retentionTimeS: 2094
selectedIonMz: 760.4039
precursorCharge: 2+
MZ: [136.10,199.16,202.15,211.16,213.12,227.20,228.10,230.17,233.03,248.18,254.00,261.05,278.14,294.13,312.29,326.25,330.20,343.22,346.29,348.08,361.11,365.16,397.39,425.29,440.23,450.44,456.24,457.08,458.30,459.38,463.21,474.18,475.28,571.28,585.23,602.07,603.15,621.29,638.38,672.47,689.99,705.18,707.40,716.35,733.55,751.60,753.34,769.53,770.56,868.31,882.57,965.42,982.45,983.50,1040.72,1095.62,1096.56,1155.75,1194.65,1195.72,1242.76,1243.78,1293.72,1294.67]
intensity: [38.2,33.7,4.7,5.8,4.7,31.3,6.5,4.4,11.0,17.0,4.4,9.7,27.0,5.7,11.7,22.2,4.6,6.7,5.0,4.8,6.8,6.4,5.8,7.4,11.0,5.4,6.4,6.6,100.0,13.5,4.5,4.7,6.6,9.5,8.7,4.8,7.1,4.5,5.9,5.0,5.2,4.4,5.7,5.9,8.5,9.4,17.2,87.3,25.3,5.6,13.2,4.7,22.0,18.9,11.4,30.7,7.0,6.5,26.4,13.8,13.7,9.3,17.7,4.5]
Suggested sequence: YNSDGTIPTIPITK - 99%
Modifications: none
Molecular formula: C68H110N16O23
Theoretical neutral mass: 1518.7930 Da
Cleavages seen: 9 of 13
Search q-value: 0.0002
From protein: cellulase (Ccel_1235, B8I0L6)
Observed mass: 1518.793 Da
Order taken from the database: Y1-N2, G5-T6, P11-I12, T13-K14
Ions assigned:
y4 458.30
y7 769.53
b2 278.14
y7 M+1 770.56
y2 248.18
y12 1242.76
y4 M+1 459.38
y8 882.57
y10 1040.72
y4-H2O 440.23
b2-NH3 261.05
y5 571.28
p-H2O++ 751.60
y12 M+1 1243.78
y3-H2O 343.22
y11 1155.75
b3 365.16
b6 638.38
y6 672.47
b3-NH3 348.08
b4-NH3 463.21
b6-NH3 621.29
y2-H2O 230.17

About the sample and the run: The sample: organism: Ruminiclostridium cellulolyticum + Desulfovibrio vulgaris + Methanospirillum hungatei + Methanosaeta concilii; strain: H10 + Hildenborough + JF-1 + GP6; material: cells (quad-culture cell pellet); medium: modified VM medium with 10 g/L cellulose. Digest: trypsin. These are HCD spectra acquired on LTQ Orbitrap Elite. The fragment scans are low resolution (about ±0.5 m/z).